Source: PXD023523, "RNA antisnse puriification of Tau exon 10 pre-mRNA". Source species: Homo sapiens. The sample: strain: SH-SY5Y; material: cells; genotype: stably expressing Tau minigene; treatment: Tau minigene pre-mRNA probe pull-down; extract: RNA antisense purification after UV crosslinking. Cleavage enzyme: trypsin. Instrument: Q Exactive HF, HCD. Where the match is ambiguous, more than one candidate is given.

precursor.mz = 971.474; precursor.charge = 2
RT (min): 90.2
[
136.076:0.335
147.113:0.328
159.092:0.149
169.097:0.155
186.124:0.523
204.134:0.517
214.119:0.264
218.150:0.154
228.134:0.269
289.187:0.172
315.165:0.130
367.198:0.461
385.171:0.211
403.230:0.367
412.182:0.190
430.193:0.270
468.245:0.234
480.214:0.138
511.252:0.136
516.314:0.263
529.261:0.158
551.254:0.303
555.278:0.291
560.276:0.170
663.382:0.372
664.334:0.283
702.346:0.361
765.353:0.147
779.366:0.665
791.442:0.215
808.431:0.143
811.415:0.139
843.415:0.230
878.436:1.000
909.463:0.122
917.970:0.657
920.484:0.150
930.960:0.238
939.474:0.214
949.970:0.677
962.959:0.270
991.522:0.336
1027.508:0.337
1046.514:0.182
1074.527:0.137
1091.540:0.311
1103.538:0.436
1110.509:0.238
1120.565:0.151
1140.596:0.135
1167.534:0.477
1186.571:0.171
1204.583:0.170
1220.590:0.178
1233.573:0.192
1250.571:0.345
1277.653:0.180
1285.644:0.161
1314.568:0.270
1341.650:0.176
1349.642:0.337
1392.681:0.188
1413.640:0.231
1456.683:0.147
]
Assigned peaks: 147.113 y(1) +K; 204.134 y(2) +G; 367.198 y(3) +Y; 468.245 y(4) +T; 555.278 y(5) +S; 702.346 y(6) +F; 1204.583 y(10); 1341.650 y(11) +H; 1456.683 y(12) +D; 214.119 b(2) +NV; 315.165 b(3) +T; 1027.508 y(9)-CH4SO; 1140.596 y(10)-CH4SO; 1186.571 y(10)-H2O; 1277.653 y(11)-CH4SO; 1392.681 y(12)-CH4SO; 779.366 b(13)-H2O 2+; 186.124 a(2); 939.474 prec-CH4SO 2+; 962.959 prec-NH3 2+; 136.076 imm. Y
Likeliest peptide: NVTK[+43.0058]DHIM[+15.9949]EIFSTYGK
Chance of being right: 0.90
Lower-ranked matches: none close
Mods: carbamylation on K4 and oxidation on M8
Intensity explained: 35%
Bonds covered: 11 of 15
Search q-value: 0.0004
Source protein: RNA-binding protein with serine-rich domain 1 (RNPS1, Q15287)
Residues: 171-186
Taxon: Homo sapiens
Residues the ladder does not order: N1-V2, I7-I10